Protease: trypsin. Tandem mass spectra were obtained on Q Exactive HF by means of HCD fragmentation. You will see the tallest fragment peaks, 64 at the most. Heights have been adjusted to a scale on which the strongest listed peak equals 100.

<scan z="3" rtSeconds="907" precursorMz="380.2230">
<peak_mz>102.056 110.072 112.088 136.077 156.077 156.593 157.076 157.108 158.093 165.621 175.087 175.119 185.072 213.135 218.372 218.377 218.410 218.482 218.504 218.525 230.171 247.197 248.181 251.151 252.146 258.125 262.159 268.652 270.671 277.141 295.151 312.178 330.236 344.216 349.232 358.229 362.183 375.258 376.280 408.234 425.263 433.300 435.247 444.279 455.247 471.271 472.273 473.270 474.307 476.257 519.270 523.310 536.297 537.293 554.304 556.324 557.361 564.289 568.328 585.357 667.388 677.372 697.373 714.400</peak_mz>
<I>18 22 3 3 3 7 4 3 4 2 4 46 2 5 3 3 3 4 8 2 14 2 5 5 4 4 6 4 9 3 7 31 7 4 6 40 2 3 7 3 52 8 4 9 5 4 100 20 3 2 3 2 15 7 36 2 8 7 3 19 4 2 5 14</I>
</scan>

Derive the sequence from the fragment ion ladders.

From precursor m/z 380.2230 and charge 3+, the neutral mass comes to 1137.647 Da.

Start at 19.018 (water plus a proton) and follow the y series from the C-terminus:
y1 175.119: +156.101 = R
y2 312.178: +137.059 = H
y3 425.263: +113.085 = L/I
y4 554.304: +129.041 = E
y5 667.388: +113.084 = L/I
End of the y ladder to MH+: 471.27 = a gap that may be N + Q, after taking off the terminal +229.16 (this step gives no order)

The b-ion series, read from the N-terminus, with a start of 1.007 (one proton):
b1 358.229: +357.222 = Q with the terminal +229.16
b2 472.273: +114.044 = N
b3 585.357: +113.084 = L/I
b4 714.400: +129.043 = E
Interval from the last b ion to the full peptide (MH+ less H2O): 406.24 = a stretch of undetermined residues

Assigned peptide [TMT6plex]-QNLEIHR, theoretical mass 1137.646 Da. Caveat: nothing in these steps tells L from I.

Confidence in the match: secure
Ion assignments: immonium E 102.056 | immonium H 110.072 | immonium R-NH3 112.088 | y2++ 156.593 | y1-H2O+ 157.108 | y1-NH3+ 158.093 | y1+ 175.119 | y3++ 213.135 | cleaved tag 230.171 | internal IH 251.151 | y4-H2O++ 268.652 | y2-NH3+ 295.151 | y2+ 312.178 | a1+ 330.236 | b1+ 358.229 | y3-NH3+ 408.234 | y3+ 425.263 | a2+ 444.279 | b2-NH3+ 455.247 | b2+ 472.273 | y4-H2O+ 536.297 | y4+ 554.304 | a3+ 557.361 | b3-NH3+ 568.328 | b3+ 585.357 | y5+ 667.388 | b4-NH3+ 697.373 | b4+ 714.400